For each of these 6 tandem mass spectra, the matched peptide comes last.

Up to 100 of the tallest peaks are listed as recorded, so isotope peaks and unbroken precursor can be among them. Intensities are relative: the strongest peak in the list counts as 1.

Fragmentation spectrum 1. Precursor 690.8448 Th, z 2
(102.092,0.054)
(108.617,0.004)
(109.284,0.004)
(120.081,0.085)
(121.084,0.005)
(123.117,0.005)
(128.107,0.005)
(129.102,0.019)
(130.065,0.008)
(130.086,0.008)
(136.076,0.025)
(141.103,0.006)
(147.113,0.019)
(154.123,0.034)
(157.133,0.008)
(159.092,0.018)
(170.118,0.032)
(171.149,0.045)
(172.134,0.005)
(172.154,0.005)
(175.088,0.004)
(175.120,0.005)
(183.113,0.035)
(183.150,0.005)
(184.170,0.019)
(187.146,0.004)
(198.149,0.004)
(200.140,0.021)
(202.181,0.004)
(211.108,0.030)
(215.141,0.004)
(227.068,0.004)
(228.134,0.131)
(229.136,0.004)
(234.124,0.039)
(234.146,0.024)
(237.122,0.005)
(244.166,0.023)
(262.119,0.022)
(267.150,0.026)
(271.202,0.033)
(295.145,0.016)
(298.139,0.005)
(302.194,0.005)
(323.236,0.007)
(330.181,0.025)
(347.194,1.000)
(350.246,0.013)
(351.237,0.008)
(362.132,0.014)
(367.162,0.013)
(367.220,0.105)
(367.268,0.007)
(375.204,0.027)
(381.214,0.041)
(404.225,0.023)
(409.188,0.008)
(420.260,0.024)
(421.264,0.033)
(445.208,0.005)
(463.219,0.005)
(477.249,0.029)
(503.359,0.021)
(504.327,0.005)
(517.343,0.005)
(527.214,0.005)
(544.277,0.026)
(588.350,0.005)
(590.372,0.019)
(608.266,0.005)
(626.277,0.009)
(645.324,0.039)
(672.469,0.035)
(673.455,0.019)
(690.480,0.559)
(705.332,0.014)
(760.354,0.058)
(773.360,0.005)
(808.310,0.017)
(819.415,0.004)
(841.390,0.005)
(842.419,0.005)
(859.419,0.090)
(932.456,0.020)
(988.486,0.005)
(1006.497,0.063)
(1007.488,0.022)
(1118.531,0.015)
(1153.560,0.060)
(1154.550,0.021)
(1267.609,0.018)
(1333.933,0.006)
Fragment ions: 147.113: y1, 234.146: y2, 381.214: y3, 544.277: y4, 645.324: y5, 760.354: y6, 859.419: y7, 1006.497: y8, 1153.560: y9, 1267.609: y10, 228.134: b2, 375.204: b3, 129.102: y1-H2O, 130.086: y1-NH3, 988.486: y8-H2O, 211.108: b2-NH3, 819.415: b7-H2O, 200.140: a2, 409.188: int. NFF, 463.219: int. FVDT, 527.214: int. DTYF, 120.081: immonium F, 136.076: immonium Y, 121.084: immonium F isotope, 229.136: b2 isotope
Best match: INFFVDTYFSK
Probability: 99%
Modifications: none | Calculated monoisotopic mass: 1379.6762 Da | Precursor mass error: -0.8 ppm | Explained intensity: 24%

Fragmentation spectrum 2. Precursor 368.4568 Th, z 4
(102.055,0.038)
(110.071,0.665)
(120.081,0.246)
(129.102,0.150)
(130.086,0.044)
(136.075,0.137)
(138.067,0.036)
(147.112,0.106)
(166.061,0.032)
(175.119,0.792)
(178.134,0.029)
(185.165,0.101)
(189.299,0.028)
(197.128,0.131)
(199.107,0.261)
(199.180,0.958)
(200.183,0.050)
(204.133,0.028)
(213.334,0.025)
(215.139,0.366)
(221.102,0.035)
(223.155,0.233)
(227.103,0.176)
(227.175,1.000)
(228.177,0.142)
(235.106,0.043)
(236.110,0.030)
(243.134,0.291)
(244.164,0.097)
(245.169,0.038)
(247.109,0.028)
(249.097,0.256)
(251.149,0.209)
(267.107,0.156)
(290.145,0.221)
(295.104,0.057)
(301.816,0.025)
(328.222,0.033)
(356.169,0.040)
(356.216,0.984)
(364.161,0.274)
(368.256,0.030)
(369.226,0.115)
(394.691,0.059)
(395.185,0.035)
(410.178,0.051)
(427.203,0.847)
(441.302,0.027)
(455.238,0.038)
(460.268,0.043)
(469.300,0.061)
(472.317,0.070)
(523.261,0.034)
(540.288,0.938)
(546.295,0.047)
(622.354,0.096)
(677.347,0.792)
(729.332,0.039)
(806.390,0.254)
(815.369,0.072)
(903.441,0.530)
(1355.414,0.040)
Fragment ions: 175.119: y1, 290.145: y2, 427.203: y3, 540.288: y4, 677.347: y5, 806.390: y6, 903.441: y7, 301.816: y7^3, 227.175: b2, 356.216: b3, 469.300: b4, 410.178: y3-NH3, 523.261: y4-NH3, 394.691: y6-H2O^2, 395.185: y6-NH3^2, 199.180: a2, 328.222: a3, 197.128: int. VP, 199.107: int. PE-CO, 215.139: int. LE-CO, 223.155: int. HI-CO, 227.103: int. PE, 243.134: int. LE, 249.097: int. EH-H2O, 251.149: int. HI, 267.107: int. EH, 364.161: int. PEH, 729.332: int. PEHIHD, 102.055: immonium E, 110.071: immonium H, 200.183: a2 isotope, 228.177: b2 isotope
Best match: LLELVPEHIHDR
Probability: 99%
Modifications: none | Calculated monoisotopic mass: 1469.7991 Da | Precursor mass error: -0.7 ppm | Explained intensity: 85% | From protein: Fructose-1,6-bisphosphatase (BJF96_g3034, A0A2J8F4M6)

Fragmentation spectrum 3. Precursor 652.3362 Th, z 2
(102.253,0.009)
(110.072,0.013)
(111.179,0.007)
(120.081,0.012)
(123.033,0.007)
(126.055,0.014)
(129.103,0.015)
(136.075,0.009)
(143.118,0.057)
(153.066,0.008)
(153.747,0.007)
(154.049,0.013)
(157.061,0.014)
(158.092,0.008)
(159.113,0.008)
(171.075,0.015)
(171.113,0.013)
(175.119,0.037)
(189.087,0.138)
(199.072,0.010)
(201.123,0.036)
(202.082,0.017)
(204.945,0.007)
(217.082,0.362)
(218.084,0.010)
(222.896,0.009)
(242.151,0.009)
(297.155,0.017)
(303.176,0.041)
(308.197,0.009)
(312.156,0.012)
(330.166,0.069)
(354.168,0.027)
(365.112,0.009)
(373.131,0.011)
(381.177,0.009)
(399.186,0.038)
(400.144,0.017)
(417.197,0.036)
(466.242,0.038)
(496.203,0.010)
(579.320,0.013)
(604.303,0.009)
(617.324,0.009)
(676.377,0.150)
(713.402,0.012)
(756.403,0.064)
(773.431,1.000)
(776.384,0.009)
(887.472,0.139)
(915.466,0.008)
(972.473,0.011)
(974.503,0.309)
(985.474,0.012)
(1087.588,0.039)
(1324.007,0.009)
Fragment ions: 175.119: y1, 303.176: y3, 466.242: y4, 579.320: y5, 676.377: y6, 773.431: y7, 887.472: y8, 974.503: y9, 1087.588: y10, 217.082: b2, 330.166: b3, 417.197: b4, 158.092: y1-NH3, 756.403: y7-NH3, 199.072: b2-H2O, 312.156: b3-H2O, 399.186: b4-H2O, 189.087: a2, 201.123: int. IS, 202.082: int. SN, 308.197: int. PPL, 136.075: immonium Y, 218.084: b2 isotope
Best match: SEISNPPLYGAR
Probability: 99%
Modifications: none | Calculated monoisotopic mass: 1302.6568 Da | Precursor mass error: +0.8 ppm | Explained intensity: 86%

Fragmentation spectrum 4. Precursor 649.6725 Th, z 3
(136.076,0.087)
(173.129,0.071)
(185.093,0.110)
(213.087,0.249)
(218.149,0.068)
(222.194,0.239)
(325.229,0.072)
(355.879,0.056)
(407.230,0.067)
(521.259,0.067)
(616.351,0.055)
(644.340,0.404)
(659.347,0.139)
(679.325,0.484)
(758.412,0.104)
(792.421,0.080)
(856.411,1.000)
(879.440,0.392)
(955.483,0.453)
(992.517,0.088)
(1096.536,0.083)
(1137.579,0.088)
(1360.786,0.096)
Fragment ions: 218.149: y2, 521.259: y5, 679.325: y7, 792.421: y8, 879.440: y9, 992.517: y10, 644.340: b6, 856.411: b8, 955.483: b9, 1137.579: b11-H2O, 185.093: int. PD-CO, 213.087: int. PD
Best match: RTVSEAPDVLSLSATSDAK
Probability: 90%
Modifications: none | Calculated monoisotopic mass: 1945.9956 Da | Precursor mass error: +0.0 ppm | Explained intensity: 77% | From protein: RRM domain-containing protein (BJF96_g1569, A0AA44WSU0)

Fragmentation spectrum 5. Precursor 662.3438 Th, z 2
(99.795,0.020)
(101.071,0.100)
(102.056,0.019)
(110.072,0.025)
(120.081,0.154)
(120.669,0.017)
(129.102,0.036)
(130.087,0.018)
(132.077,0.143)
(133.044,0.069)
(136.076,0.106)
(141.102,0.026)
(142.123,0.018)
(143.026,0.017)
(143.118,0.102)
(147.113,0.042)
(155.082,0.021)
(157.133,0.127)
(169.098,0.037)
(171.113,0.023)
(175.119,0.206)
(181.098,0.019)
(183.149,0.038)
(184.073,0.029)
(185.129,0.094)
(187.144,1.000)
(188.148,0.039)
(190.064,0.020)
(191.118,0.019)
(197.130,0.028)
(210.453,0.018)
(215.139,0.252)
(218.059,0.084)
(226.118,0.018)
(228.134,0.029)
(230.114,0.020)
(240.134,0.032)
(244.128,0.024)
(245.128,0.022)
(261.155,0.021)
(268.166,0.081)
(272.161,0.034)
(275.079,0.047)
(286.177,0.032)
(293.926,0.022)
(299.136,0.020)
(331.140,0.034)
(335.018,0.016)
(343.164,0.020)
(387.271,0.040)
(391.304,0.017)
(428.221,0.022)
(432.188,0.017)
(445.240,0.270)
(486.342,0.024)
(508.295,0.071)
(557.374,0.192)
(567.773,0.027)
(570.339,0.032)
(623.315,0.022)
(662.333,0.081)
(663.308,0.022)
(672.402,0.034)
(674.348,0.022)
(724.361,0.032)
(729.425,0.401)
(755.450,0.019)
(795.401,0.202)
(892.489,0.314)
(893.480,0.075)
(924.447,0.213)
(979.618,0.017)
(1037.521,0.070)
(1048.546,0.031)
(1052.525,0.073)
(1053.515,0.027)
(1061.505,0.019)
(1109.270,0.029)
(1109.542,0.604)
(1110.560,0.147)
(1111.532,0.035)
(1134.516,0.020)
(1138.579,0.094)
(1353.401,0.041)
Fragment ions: 175.119: y1, 387.271: y3, 486.342: y4, 557.374: y5, 672.402: y6, 729.425: y7, 892.489: y8, 1052.525: y9, 1109.542: y10, 215.139: b2, 272.161: b3, 432.188: b4, 197.130: b2-H2O, 187.144: a2, 143.118: int. LG-CO, 171.113: int. LG, 190.064: int. GC[Carbamidomethyl]-CO, 218.059: int. GC[Carbamidomethyl], 343.164: int. GDAV, 133.044: immonium C(cam), 136.076: immonium Y, 188.148: a2 isotope
Best match: TLGC[Carbamidomethyl]YGDAVVLR
Probability: 90%
Modifications: carbamidomethylation on C4 | Calculated monoisotopic mass: 1322.6653 Da | Precursor mass error: +5.9 ppm | Explained intensity: 54%

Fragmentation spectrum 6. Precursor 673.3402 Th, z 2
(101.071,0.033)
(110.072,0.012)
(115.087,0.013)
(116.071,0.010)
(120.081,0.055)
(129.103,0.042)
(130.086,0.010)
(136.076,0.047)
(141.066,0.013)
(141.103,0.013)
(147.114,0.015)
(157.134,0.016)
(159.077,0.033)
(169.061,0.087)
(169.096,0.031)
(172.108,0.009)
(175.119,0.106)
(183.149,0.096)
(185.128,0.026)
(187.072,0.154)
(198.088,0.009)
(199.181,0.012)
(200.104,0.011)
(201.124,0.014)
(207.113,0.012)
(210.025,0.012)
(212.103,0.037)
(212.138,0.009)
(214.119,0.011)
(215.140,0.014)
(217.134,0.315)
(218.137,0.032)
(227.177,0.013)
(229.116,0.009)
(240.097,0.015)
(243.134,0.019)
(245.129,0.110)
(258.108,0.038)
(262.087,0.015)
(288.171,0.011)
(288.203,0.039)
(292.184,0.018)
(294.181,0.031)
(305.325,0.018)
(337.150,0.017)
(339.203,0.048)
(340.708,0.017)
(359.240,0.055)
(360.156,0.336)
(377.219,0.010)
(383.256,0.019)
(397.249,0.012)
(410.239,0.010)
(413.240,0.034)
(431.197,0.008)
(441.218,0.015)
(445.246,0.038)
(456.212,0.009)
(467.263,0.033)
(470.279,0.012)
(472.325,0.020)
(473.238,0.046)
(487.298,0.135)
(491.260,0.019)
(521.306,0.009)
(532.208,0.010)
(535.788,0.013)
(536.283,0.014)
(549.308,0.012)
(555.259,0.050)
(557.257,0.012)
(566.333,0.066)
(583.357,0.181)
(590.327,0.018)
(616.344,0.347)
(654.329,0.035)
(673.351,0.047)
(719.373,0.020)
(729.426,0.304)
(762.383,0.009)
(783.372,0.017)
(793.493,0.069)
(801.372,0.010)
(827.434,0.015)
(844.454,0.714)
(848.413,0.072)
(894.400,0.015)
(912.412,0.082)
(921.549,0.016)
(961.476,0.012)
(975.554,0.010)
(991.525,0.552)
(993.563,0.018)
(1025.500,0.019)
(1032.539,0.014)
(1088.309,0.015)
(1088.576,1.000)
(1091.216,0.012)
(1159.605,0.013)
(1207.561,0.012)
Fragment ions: 175.119: y1, 288.203: y2, 359.240: y3, 487.298: y4, 616.344: y5, 729.426: y6, 844.454: y7, 991.525: y8, 1088.576: y9, 1159.605: y10, 187.072: b2, 258.108: b3, 470.279: y4-NH3, 827.434: y7-NH3, 535.788: y9-H2O^2, 536.283: y9-NH3^2, 169.061: b2-H2O, 240.097: b3-H2O, 337.150: b4-H2O, 159.077: a2, 141.103: int. AP-CO, 157.134: int. AI-CO, 169.096: int. AP, 172.108: int. QA-CO, 185.128: int. AI, 200.104: int. QA, 201.124: int. DI-CO, 215.140: int. IE-CO, 217.134: int. PF-CO, 229.116: int. DI, 243.134: int. IE, 245.129: int. PF, 360.156: int. PFD, 473.238: int. PFDI, 101.071: immonium Q, 120.081: immonium F, 218.137: int. PF-CO isotope
Best match: EGAPFDIEQAIR
Probability: 99%
Modifications: none | Calculated monoisotopic mass: 1344.6674 Da | Precursor mass error: -1.1 ppm | Explained intensity: 75%

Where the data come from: The sample was obtained from Verticillium dahliae JR2. Cleaved with trypsin. The measurements were made on Q Exactive HF. Fragments with a clear isotope pattern were recalculated as singly charged ions.